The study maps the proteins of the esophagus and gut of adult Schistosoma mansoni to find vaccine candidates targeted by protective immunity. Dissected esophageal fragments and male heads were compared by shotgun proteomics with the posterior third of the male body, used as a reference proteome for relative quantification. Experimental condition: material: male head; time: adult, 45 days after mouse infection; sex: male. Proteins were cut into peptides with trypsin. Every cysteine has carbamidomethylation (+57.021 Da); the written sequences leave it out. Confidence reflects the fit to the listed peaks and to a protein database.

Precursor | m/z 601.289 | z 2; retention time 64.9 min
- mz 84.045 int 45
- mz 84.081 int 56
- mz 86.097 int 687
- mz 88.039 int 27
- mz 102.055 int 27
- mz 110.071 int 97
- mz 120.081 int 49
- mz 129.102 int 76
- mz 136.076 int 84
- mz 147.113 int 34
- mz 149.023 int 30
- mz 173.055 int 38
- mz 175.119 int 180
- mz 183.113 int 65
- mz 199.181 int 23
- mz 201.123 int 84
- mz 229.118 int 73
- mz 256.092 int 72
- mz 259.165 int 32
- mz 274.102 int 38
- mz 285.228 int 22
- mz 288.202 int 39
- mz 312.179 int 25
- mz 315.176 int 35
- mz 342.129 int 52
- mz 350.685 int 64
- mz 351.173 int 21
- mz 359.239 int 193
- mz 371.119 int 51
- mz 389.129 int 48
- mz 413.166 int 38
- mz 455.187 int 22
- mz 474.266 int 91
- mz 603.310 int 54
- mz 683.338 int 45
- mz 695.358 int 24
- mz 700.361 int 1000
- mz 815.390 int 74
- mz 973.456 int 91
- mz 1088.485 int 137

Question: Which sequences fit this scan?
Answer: LN[Deamidated]GTDPEDALR (confidence 0.99)

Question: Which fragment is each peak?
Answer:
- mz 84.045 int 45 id E-18 immonium
- mz 84.081 int 56 id unassigned
- mz 86.097 int 687 id L/I immonium
- mz 88.039 int 27 id D immonium
- mz 102.055 int 27 id E immonium
- mz 110.071 int 97 id unassigned
- mz 120.081 int 49 id unassigned
- mz 129.102 int 76 id unassigned
- mz 136.076 int 84 id unassigned
- mz 147.113 int 34 id unassigned
- mz 149.023 int 30 id unassigned
- mz 173.055 int 38 id N[Deamidated]G internal
- mz 175.119 int 180 id y1
- mz 183.113 int 65 id unassigned
- mz 199.181 int 23 id unassigned
- mz 201.123 int 84 id a2
- mz 229.118 int 73 id b2
- mz 256.092 int 72 id N[Deamidated]GT-18 internal
- mz 259.165 int 32 id unassigned
- mz 274.102 int 38 id N[Deamidated]GT internal
- mz 285.228 int 22 id unassigned
- mz 288.202 int 39 id y2
- mz 312.179 int 25 id unassigned
- mz 315.176 int 35 id unassigned
- mz 342.129 int 52 id DPE internal
- mz 350.685 int 64 id y6^2
- mz 351.173 int 21 id unassigned
- mz 359.239 int 193 id y3
- mz 371.119 int 51 id unassigned
- mz 389.129 int 48 id N[Deamidated]GTD internal
- mz 413.166 int 38 id PEDA internal
- mz 455.187 int 22 id unassigned
- mz 474.266 int 91 id y4
- mz 603.310 int 54 id y5
- mz 683.338 int 45 id y6-17
- mz 695.358 int 24 id unassigned
- mz 700.361 int 1000 id y6
- mz 815.390 int 74 id y7
- mz 973.456 int 91 id y9
- mz 1088.485 int 137 id y10

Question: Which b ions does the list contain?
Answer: b2.